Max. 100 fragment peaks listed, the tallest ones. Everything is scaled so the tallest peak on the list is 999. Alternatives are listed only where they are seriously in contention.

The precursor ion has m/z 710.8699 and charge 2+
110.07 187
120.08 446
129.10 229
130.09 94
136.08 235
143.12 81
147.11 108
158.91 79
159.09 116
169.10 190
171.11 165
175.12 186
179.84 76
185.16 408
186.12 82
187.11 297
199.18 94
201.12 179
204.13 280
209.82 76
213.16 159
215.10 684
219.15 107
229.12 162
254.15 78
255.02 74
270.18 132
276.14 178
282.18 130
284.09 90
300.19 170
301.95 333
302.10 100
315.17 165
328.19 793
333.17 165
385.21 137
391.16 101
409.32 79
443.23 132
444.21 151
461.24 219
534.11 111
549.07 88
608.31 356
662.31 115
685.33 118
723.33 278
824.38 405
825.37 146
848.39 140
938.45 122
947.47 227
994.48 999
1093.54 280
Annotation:
* 994.48 = y9+
* 328.19 = b3+
* 215.10 = b2+
* 120.08 = immonium F
* 185.16 = int(IV-CO)
* 824.38 = y7+
* 608.31 = y5+
* 187.11 = a2+
* 1093.54 = y10+
* 204.13 = y2+
* 723.33 = y6+
* 129.10 = y1-H2O+
* 461.24 = y4+
* 201.12 = int(DI-CO)
* 276.14 = int(FQ)
* 300.19 = a3+
* 171.11 = int(GL)
* 315.17 = y3-H2O+
* 333.17 = y3+
* 229.12 = int(DI)
* 213.16 = int(IV)
* 444.21 = y4-NH3+
* 385.21 = int(DIVG)
* 443.23 = y4-H2O+
* 270.18 = int(IVG)
* 147.11 = y1+
* 391.16 = int(DFQ)
* 130.09 = y1-NH3+
* 186.12 = y2-H2O+
* 143.12 = int(GL-CO)
Interpretation: VDIVGLTDFQEGK
Estimated confidence: 99%
PTMs: none; Error: +0.5 ppm; Backbone bonds with an ion: 10 of 12; Neutral mass: 1419.725 Da

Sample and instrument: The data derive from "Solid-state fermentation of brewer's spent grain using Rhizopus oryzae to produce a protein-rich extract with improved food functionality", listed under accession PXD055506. Organisms in this study: Hordeum vulgare and Rhizopus arrhizus. Brewer's spent grain, a brewing side stream, was fermented in solid state with the edible fungus Rhizopus oryzae to make a protein-rich extract for food use. Proteomics characterised the protein composition of raw and fermented spent grain and of protein extracts made from fermented and non-fermented grain, including different fermentation times. Sample conditions: treatment: solid-state fermentation with Rhizopus oryzae. For digestion, trypsin was used. Instrument: Q Exactive HF; fragmentation: HCD.